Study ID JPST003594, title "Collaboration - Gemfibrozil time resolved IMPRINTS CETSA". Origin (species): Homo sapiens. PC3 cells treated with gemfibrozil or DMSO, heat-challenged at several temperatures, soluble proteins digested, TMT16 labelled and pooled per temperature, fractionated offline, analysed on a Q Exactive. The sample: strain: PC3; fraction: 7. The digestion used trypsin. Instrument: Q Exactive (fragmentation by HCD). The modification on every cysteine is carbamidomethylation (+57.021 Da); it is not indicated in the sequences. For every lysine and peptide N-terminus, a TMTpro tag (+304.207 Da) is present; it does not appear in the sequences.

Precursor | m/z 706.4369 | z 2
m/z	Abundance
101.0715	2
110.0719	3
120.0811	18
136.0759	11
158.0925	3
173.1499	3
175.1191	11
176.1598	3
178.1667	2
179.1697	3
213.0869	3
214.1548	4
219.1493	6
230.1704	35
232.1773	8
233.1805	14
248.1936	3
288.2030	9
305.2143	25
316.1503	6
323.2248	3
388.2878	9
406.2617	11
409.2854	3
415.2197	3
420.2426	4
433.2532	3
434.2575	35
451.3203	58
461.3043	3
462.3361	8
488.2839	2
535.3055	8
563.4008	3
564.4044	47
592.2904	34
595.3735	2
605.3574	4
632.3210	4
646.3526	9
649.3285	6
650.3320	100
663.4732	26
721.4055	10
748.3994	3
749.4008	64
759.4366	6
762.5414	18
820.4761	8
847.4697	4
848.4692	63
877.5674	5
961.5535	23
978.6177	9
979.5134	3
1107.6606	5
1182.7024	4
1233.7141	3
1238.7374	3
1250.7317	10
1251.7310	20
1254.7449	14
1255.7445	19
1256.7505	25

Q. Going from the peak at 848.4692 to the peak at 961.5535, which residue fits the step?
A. The observed gap, 113.0843, agrees with the residue mass of leucine or isoleucine (L/I), 113.0841.

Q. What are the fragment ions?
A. 451.32 [y1 +K], 564.40 [y2 +L], 663.47 [y3 +V], 762.54 [y4 +V], 877.57 [y5 +D], 978.62 [y6 +T], 434.26 [b1 +E], 535.31 [b2 +T], 650.33 [b3 +D], 749.40 [b4 +V], 848.47 [b5 +V], 961.55 [b6 +L], 632.32 [b3-H2O], 406.26 [a1], 721.41 [a4], 820.48 [a5], 316.15 [TDV internal], 415.22 [TDVV internal], 305.21 [whole tag]

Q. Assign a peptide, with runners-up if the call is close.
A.
1) ETDVVLK (confidence 0.99)

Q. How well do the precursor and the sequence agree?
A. The expected m/z is 706.4362, making the error +0.9 ppm.